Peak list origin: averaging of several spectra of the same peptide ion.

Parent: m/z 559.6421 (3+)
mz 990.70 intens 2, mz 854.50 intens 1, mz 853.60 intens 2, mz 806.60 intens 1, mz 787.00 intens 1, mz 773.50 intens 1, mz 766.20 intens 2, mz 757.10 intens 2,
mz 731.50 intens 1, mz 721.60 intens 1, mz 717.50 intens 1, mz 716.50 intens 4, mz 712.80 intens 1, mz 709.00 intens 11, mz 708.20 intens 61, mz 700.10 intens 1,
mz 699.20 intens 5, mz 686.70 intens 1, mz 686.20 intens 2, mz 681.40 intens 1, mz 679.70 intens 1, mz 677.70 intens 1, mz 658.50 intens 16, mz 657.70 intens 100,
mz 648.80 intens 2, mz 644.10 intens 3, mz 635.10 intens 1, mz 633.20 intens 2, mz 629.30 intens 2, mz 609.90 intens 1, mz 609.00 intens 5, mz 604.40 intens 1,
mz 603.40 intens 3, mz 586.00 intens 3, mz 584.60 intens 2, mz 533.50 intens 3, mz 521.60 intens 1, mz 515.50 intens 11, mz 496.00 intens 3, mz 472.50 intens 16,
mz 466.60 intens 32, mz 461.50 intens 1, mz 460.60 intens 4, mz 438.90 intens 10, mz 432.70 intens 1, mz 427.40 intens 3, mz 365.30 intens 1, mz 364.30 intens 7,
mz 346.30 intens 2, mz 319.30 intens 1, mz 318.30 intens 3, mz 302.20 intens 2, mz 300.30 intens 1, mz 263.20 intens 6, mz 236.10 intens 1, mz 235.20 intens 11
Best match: DFTPLIHHLTNAVAK
Match probability: 99%
Mods: none
Chemical formula: C77H121N21O21
Explained intensity: 77%
Source protein: Probable thiamine biosynthetic bifunctional enzyme (thi4, P40386)
Location: 251-265
Protein's organism: Schizosaccharomyces pombe
Residues the ladder does not order: D1-F2, T10-K15
Fragment annotation: {"657.70": "y12++", "708.20": "y13++", "466.60": "y13-H2O+++", "472.50": "b8-H2O++ or y13+++", "515.50": "y14-H2O+++", "235.20": "a2", "438.90": "y12+++", "364.30": "b3", "263.20": "b2", "609.00": "y11++", "716.50": "y7", "427.40": "y8++", "496.00": "y9++", "603.40": "y6", "853.60": "y8", "346.30": "b3-H2O", "302.20": "y6++", "757.10": "b14-H2O++", "604.40": "y6 isotope", "717.50": "y7 isotope", "854.50": "y8 isotope", "365.30": "b3 isotope"}

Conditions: This sample is of Schizosaccharomyces pombe origin. The experiment used CID for fragmentation. Fragment m/z values are accurate only to about 0.5.